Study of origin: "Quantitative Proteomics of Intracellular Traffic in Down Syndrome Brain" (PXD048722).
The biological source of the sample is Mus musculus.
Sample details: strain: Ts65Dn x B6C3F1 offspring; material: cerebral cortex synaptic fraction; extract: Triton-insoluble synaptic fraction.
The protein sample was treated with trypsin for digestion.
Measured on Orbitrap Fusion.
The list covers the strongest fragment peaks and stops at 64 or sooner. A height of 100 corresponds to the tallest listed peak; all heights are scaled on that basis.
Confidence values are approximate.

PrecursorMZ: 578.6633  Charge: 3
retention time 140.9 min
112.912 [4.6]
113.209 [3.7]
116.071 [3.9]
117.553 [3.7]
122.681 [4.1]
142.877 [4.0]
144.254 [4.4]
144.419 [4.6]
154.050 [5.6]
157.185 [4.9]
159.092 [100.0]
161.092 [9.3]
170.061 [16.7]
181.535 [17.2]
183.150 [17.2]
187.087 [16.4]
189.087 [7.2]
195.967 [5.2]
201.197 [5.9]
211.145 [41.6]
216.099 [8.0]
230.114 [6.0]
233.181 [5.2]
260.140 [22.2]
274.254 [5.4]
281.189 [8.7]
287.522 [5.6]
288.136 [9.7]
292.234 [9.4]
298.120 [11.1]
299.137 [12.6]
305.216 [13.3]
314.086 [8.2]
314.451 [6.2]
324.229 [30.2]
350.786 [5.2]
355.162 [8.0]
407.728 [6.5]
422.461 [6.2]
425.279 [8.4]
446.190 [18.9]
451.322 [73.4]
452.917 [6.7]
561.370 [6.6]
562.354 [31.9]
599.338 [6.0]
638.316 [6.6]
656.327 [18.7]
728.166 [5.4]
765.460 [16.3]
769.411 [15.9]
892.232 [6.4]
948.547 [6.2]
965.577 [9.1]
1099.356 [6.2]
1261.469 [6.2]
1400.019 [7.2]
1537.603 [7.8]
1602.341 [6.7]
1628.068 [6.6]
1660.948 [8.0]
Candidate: TSQEPLIVTWQK(tmtpro)
How sure: firm
Modified residues: a TMTpro tag on K12
Molecular formula: C73[13C]7H129N17[15N]2O23
Mass error: -0.2 ppm
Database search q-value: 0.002
Protein match: OX-2 membrane glycoprotein (Cd200, O54901)
Location: 55-66
Measured neutral mass: 1732.968 Da
Fragment matches: 159.092 Imm-W, 451.322 y_1, 211.145 int. PL, 562.354 y_2-NH3, 324.229 int. PLI, 260.140 int. TW-CO, 446.190 b_4, 656.327 b_6, 183.150 int. PL-CO, 765.460 y_3, 769.411 b_7, 305.216 intact tag, 299.137 b_3-H2O, 288.136 int. TW, 161.092 a_2, 965.577 y_5, 355.162 int. QEP, 216.099 int. SQ, 189.087 b_2, 638.316 b_6-H2O, 561.370 y_2-H2O, 948.547 y_5-NH3